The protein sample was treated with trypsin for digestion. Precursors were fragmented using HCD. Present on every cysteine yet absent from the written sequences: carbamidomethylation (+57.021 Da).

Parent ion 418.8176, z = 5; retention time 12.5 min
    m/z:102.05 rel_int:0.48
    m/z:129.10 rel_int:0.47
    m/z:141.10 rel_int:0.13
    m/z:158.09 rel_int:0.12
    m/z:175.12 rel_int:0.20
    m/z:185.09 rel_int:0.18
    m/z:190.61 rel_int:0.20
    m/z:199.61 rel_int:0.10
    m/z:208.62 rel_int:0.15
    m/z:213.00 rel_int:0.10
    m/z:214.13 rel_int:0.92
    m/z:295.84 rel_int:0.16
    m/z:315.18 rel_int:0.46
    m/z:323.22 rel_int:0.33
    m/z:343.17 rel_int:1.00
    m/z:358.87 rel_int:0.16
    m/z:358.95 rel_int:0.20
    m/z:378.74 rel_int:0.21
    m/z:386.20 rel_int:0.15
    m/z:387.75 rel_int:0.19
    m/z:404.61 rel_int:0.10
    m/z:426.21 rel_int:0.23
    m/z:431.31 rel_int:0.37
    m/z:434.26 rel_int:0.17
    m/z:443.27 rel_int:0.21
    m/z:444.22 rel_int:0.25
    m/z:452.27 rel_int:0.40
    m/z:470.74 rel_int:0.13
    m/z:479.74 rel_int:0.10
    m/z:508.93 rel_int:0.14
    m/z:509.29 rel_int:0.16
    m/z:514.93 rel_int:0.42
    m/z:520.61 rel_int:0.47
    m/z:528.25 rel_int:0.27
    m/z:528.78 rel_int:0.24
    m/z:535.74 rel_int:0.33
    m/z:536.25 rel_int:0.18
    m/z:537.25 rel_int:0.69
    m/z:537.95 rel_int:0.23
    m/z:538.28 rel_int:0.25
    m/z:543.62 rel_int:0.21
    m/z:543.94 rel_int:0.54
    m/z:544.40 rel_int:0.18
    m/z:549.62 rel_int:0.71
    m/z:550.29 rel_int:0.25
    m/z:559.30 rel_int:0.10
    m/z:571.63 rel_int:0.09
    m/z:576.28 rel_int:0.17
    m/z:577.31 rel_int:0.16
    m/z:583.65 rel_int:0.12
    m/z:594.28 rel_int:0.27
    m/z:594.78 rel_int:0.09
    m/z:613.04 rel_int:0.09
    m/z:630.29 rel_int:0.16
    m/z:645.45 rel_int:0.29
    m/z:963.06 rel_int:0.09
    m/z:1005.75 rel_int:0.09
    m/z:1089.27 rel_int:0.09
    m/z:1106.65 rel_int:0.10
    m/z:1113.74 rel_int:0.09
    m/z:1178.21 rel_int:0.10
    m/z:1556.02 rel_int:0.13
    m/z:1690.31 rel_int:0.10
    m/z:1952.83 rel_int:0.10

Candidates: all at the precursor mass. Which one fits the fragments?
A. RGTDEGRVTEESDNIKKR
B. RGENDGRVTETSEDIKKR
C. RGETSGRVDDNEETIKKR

C
The counts of b and y ions that match are 6 for A, 5 for B and 16 for C.

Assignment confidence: 99%
Marked peaks: 175.12 y1 +R, 431.31 y3 +KK, 544.40 y4 +I, 645.45 y5 +T, 323.22 y5++, 387.75 y6++ +E, 452.27 y7++ +E, 509.29 y8++ +N, 520.61 y13+++, 549.62 y14+++ +S, 214.13 b2 +RG, 343.17 b3 +E, 444.22 b4 +T, 479.74 b9++, 537.25 b10++ +D, 594.28 b11++ +N, 158.09 y1-NH3, 378.74 y6-H2O++, 443.27 y7-H2O++, 426.21 b4-H2O, 470.74 b9-H2O++, 528.25 b10-H2O++, 315.18 a3, 102.05 imm(E)